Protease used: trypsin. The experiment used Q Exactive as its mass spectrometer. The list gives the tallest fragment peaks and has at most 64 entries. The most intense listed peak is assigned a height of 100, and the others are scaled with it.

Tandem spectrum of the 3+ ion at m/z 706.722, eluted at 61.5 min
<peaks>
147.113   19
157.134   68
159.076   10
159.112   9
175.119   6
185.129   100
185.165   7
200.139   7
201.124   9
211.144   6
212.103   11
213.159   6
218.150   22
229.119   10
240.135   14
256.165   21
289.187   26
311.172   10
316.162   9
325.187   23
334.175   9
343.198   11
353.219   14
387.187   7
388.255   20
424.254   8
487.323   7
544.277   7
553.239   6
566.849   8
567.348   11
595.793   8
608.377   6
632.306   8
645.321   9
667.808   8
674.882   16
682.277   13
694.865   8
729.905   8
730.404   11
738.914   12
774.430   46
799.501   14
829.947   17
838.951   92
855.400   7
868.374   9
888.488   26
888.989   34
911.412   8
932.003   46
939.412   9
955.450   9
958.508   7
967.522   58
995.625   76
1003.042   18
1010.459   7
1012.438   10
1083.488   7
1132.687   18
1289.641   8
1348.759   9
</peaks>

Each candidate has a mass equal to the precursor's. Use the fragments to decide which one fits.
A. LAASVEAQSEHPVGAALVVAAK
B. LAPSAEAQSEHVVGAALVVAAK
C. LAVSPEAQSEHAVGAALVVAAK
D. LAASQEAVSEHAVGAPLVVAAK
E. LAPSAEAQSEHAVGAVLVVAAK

A
In terms of matched b and y ions, the counts are 21 for A, 9 for B, 9 for C, 17 for D and 8 for E.

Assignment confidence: 0.99
Fragment ions:
185.129	b2
838.951	y17^2
995.625	y11
157.134	a2
967.522	y20^2
774.430	y16^2
932.003	y19^2
888.989	y18^2 iso1
888.488	y18^2
289.187	y3
325.187	b4-H2O
218.150	y2
256.165	b3
388.255	y4
147.113	y1
1132.687	y12
1003.042	y21^2
829.947	y17-H2O^2
674.882	y14^2
799.501	y9
738.914	y15^2
343.198	b4
567.348	y12^2 iso1
730.404	y15-NH3^2
159.076	int AS
229.119	int VE
1348.759	y14
201.124	y2-NH3
566.849	y12^2
729.905	y15-H2O^2
424.254	b5-H2O
958.508	y20-H2O^2
387.187	int ASVE
185.165	int LV-CO
200.139	y2-H2O
487.323	y5
213.159	int LV